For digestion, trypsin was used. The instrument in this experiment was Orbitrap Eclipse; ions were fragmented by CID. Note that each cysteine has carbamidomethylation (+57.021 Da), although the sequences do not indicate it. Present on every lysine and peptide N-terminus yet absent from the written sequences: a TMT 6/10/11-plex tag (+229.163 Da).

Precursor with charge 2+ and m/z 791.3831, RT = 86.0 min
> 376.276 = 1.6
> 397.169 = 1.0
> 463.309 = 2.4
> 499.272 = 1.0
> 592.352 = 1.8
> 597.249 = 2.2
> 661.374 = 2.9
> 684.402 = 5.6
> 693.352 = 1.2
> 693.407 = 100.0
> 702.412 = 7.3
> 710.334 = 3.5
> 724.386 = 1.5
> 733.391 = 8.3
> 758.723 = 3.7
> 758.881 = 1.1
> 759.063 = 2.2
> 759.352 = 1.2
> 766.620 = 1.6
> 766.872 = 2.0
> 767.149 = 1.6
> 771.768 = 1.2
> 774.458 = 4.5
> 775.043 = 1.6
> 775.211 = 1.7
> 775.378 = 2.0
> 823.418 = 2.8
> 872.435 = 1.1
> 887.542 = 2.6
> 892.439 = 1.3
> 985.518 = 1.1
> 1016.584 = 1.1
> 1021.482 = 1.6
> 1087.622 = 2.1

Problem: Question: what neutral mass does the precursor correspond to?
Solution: The calculation (m/z − 1.00728) × 2 returns 1580.752 Da.

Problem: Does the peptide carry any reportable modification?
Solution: Yes. Modification(s): phosphorylation on S1 and phosphorylation on S6.

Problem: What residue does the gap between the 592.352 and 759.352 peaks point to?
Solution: The peaks are 167.000 apart, matching serine (S) with phosphorylation with residue mass 166.998.

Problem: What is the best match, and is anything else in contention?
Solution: S(+79.97)AEILS(+79.97)ESK, almost certain, 99%

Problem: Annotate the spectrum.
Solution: {"y1": 376.276, "y2": 463.309, "y3": 592.352, "y4": 759.352, "y5": 872.435, "y6": 985.518, "b1": 397.169, "b3": 597.249, "b4": 710.334, "b5": 823.418, "y4-98": 661.374, "y5-98": 774.458, "y6-98": 887.542, "y7-98": 1016.584, "y8-98": 1087.622, "b3-98": 499.272, "b6-98": 892.439, "b7-98": 1021.482}